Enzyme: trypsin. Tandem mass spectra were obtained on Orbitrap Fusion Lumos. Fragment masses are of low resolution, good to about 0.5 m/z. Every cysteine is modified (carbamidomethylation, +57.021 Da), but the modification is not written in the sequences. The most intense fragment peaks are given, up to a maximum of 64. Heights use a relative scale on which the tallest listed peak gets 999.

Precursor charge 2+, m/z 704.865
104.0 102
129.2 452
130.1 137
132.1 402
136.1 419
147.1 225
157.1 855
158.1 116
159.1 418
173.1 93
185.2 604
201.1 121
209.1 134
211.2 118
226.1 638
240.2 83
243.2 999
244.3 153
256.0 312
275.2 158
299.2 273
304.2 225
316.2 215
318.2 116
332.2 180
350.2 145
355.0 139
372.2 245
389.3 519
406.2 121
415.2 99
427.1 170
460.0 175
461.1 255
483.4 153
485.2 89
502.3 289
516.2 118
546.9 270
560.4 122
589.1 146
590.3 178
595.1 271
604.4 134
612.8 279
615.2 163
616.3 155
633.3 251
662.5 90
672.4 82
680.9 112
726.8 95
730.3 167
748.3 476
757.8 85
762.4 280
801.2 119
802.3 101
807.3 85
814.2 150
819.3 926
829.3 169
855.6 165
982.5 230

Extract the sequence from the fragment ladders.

The precursor at m/z 704.865 with charge 2+ has a neutral mass of 1407.715 Da.

y ladder from the C-terminus, baseline water + proton = 19.018:
y1 147.1: +128.1 = K/Q
y2 275.2: +128.1 = K/Q
y3 389.3: +114.1 = N
y4 502.3: +113.0 = L/I
y5 633.3: +131.0 = M
y6 748.3: +115.0 = D
y7 819.3: +71.0 = A
y8 982.5: +163.2 = Y
Spacing between the final y ion and MH+: 426.2 = a gap of unknown composition

Here is the b series, read from the N-terminus and starting from a proton (1.007):
b2 185.2: +184.2 = a gap that could be A + L/I, or P + S
b3 299.2: +114.0 = N
b4 427.1: +127.9 = K/Q
b5 590.3: +163.2 = Y

That gives {184.2}N(K/Q)YADMLN(K/Q)(K/Q); these steps do not settle the rest. L stands for leucine or isoleucine, which have the same mass.

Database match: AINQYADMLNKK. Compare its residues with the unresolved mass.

184.2: AI, 184.121 by calculation
The peptide's calculated mass is 1407.718 Da.

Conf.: 0.99
Assignments: 104.0 -> Imm-M; 136.1 -> Imm-Y; 147.1 -> y1+; 157.1 -> a2+; 185.2 -> b2+; 275.2 -> y2+; 299.2 -> b3+; 372.2 -> y3-NH3+; 389.3 -> y3+; 427.1 -> b4+; 485.2 -> y4-NH3+; 502.3 -> y4+; 590.3 -> b5+; 612.8 -> y10++; 633.3 -> y5+; 730.3 -> y6-H2O+; 748.3 -> y6+; 819.3 -> y7+; 982.5 -> y8+